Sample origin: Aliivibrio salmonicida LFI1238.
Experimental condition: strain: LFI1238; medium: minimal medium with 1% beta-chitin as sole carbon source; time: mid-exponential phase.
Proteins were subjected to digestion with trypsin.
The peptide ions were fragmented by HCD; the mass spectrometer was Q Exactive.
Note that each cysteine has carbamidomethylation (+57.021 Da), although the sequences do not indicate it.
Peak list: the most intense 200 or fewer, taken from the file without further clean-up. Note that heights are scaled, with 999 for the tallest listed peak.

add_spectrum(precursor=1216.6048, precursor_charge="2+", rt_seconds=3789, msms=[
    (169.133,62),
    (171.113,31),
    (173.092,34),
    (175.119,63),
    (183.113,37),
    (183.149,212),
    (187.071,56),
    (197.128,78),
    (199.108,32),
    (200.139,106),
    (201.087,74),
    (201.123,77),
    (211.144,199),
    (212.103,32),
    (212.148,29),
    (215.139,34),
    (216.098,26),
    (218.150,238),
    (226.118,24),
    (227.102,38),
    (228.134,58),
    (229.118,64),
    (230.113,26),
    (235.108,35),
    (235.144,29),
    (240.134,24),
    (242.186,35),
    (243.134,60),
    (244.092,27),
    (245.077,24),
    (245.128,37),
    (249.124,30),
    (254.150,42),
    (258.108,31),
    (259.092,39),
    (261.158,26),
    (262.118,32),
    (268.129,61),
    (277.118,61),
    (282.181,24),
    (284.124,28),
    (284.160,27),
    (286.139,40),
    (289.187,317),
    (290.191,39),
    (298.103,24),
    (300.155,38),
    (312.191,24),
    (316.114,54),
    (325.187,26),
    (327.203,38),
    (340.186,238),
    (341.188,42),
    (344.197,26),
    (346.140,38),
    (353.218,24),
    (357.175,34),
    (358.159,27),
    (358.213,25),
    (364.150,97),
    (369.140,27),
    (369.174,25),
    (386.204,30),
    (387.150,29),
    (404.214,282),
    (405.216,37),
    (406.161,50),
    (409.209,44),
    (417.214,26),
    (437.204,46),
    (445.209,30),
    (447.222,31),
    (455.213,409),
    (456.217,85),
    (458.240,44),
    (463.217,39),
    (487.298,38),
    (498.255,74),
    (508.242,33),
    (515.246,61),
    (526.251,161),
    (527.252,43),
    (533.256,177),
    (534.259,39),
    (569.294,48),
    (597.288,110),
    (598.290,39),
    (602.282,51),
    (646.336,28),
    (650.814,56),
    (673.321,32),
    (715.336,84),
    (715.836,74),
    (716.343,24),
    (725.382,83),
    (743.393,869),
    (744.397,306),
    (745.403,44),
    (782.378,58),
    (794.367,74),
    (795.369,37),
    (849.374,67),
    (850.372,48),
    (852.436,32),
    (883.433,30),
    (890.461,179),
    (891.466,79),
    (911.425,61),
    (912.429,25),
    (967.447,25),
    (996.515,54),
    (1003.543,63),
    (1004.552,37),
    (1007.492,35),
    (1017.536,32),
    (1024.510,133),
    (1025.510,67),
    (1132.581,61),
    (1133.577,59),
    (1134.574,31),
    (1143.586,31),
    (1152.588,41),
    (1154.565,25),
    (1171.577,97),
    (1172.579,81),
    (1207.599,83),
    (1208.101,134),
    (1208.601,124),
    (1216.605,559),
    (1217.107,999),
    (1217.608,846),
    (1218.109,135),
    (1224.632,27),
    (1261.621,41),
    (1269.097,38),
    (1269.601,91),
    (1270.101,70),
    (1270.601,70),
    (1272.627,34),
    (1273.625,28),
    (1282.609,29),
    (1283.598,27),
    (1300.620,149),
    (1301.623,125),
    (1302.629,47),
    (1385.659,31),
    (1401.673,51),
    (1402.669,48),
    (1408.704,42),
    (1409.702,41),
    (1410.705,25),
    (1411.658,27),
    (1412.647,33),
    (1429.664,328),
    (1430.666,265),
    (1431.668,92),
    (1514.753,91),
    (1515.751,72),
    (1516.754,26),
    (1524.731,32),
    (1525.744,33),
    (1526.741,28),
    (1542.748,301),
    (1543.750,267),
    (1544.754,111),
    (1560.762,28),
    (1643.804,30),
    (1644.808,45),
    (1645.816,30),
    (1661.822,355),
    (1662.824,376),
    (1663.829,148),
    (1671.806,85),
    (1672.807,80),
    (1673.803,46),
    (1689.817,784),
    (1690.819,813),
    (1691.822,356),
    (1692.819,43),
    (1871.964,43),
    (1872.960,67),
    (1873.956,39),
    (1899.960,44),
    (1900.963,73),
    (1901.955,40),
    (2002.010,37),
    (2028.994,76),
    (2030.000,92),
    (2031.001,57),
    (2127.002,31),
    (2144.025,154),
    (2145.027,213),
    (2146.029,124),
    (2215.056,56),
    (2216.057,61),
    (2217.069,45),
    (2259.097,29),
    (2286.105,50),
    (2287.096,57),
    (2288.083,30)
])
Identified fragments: y2 +AK = 218.15; y3 +A = 289.19; y4 +D = 404.21; y5 +E = 533.26; y6 +L = 646.34; y7 +P = 743.39; y8 +F = 890.46; y9 +L = 1003.54; y10 +E = 1132.58; y11 +E = 1261.62; y12 +F = 1408.70; b2 +EA = 201.09; b3 +Y = 364.15; b4 +V = 463.22; b6 +YR = 782.38; b7 +E = 911.43; b8 +I = 1024.51; b9 +F = 1171.58; b10 +E = 1300.62; b10^2 = 650.81; b11 +E = 1429.66; b11^2 = 715.34; b12 +L = 1542.75; b13 +F = 1689.82; b15 +PL = 1899.96; b16 +E = 2028.99; b17 +D = 2144.03; b18 +A = 2215.06; b19 +A = 2286.11; y2-H2O = 200.14; y2-NH3 = 201.12; y4-H2O = 386.20; y5-H2O = 515.25; y7-H2O = 725.38; b3-H2O = 346.14; b4-H2O = 445.21; b8-NH3 = 1007.49; b10-H2O = 1282.61; b11-H2O = 1411.66; b11-NH3 = 1412.65; b12-H2O = 1524.73; b13-H2O = 1671.81; b17-NH3 = 2127.00; a2 = 173.09; a7 = 883.43; a8 = 996.52; a9 = 1143.59; a10 = 1272.63; a11 = 1401.67; a12 = 1514.75; a13 = 1661.82; a15 = 1871.96; parent-H2O^2 = 1207.60; parent^2 = 1216.61; internal PL-CO = 183.15; internal DA = 187.07; internal PL = 211.14; internal EI-CO = 215.14; internal AY = 235.11; internal EI = 243.13; internal ED = 245.08; internal FP = 245.13; internal FE-CO = 249.12; internal DAA = 258.11; internal EE = 259.09; internal IF = 261.16; internal FE = 277.12; internal EDA-H2O = 298.10; internal EDA = 316.11; internal PLE = 340.19; internal LED = 358.16; internal LFP = 358.21; internal EDAA = 387.15; internal FEE = 406.16; internal PLED = 455.21; internal PLEDA = 526.25; internal PLEDAA = 597.29; internal PL+i = 212.15; y3+i = 290.19; internal PLE+i = 341.19; y4+i = 405.22; internal PLED+i = 456.22; internal PLEDA+i = 527.25; y5+i = 534.26; internal PLEDAA+i = 598.29; b11^2+i = 715.84; b11^2+2i = 716.34; y7+i = 744.40; y7+2i = 745.40; y8+i = 891.47; b7+i = 912.43; y9+i = 1004.55; b8+i = 1025.51; y10+i = 1133.58; y10+2i = 1134.57; b9+i = 1172.58; parent-H2O^2+i = 1208.10; parent-H2O^2+2i = 1208.60; parent^2+i = 1217.11; parent^2+2i = 1217.61; parent^2+3i = 1218.11; a10+i = 1273.63; b10+i = 1301.62; b10+2i = 1302.63; a11+i = 1402.67; y12+i = 1409.70; y12+2i = 1410.71; b11+i = 1430.67; b11+2i = 1431.67; a12+i = 1515.75; a12+2i = 1516.75; b12-H2O+i = 1525.74; b12-H2O+2i = 1526.74; b12+i = 1543.75; b12+2i = 1544.75; a13+i = 1662.82; a13+2i = 1663.83; b13-H2O+i = 1672.81; b13-H2O+2i = 1673.80; b13+i = 1690.82; b13+2i = 1691.82; b13+3i = 1692.82; a15+i = 1872.96; a15+2i = 1873.96; b15+i = 1900.96; b15+2i = 1901.96; b16+i = 2030.00; b16+2i = 2031.00; b17+i = 2145.03; b17+2i = 2146.03; b18+i = 2216.06; b18+2i = 2217.07; b19+i = 2287.10; b19+2i = 2288.08
Best candidate: EAYVYREIFEELFPLEDAAK (prob. 98%)
Elemental formula: C114H166N24O35
Bonds covered: 17 of 19
Protein match: asparagine synthase (glutamine-hydrolyzing) (asnB, B6EHL2)
Protein positions: 494-513
Organism: Aliivibrio salmonicida
Measured neutral mass: 2431.195 Da